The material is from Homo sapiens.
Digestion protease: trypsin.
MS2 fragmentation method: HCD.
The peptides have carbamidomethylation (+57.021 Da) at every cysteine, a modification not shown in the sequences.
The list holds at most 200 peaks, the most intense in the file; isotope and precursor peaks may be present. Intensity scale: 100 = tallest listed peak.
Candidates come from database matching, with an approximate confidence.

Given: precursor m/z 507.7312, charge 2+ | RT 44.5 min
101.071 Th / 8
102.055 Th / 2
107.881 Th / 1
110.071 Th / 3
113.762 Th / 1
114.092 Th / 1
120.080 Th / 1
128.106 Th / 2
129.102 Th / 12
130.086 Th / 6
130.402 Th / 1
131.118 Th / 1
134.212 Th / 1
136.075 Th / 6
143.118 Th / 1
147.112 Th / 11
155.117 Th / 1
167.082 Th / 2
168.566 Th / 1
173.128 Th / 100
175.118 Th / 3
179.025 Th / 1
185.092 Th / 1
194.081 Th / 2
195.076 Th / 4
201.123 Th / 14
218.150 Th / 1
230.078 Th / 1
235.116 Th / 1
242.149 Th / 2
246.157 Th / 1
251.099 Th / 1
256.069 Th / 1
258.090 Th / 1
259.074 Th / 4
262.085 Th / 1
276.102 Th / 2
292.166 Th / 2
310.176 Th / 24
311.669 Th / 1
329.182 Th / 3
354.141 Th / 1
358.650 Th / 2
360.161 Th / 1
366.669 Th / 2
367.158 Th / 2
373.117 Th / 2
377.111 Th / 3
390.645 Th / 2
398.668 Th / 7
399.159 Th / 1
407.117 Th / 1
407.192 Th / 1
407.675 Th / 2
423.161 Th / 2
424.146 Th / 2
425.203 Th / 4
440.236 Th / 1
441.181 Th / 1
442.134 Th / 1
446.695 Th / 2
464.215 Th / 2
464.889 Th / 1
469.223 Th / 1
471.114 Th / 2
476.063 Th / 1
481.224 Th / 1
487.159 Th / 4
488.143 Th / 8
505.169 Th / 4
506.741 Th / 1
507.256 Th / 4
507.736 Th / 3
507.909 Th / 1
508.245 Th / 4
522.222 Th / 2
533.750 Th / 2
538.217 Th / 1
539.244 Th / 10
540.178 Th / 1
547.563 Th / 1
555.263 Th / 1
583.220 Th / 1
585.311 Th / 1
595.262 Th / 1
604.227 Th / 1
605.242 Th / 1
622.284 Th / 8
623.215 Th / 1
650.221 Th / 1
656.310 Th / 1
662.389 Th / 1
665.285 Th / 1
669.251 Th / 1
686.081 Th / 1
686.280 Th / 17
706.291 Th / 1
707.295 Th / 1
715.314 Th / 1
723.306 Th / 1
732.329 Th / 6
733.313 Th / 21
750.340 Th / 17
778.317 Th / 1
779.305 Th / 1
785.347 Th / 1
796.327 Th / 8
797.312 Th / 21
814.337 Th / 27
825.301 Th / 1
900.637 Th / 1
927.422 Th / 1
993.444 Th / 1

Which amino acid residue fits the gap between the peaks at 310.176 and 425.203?
Observed difference: 115.027. Matching residue: aspartate (D). Residue mass: 115.027.

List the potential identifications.
#1 SLQM[+15.9949]NDYK (confidence 99%)

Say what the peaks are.
173.128 a2
814.337 y6
310.176 y2
797.312 y6-NH3
686.280 y5
750.340 y6-CH4SO
201.123 b2
129.102 y1-H2O
147.112 y1
539.244 y4
796.327 y6-H2O
622.284 y5-CH4SO
101.071 imm Q
398.668 y6-H2O^2
136.075 imm Y
130.086 y1-NH3
425.203 y3
505.169 QM[+15.9949]ND internal
377.111 M[+15.9949]ND internal
329.182 b3
464.215 y7^2
407.675 y6^2
242.149 LQ internal
292.166 y2-H2O
276.102 QM[+15.9949] internal
522.222 y4-NH3
230.078 ND internal
540.178 M[+15.9949]NDY internal
262.085 M[+15.9949]N internal
927.422 y7
399.159 y6-NH3^2
669.251 y5-NH3
407.192 y3-H2O

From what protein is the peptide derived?
Mediator of RNA polymerase II transcription subunit 23 (MED23, Q9ULK4), residues 466 to 473.

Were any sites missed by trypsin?
There are none.

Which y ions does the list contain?
y1, y2, y3, y4, y5, y6 and y7.

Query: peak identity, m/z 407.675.
The peak at m/z 407.675 is y6^2: the last 6 residues (QMNDYK), charge 2+.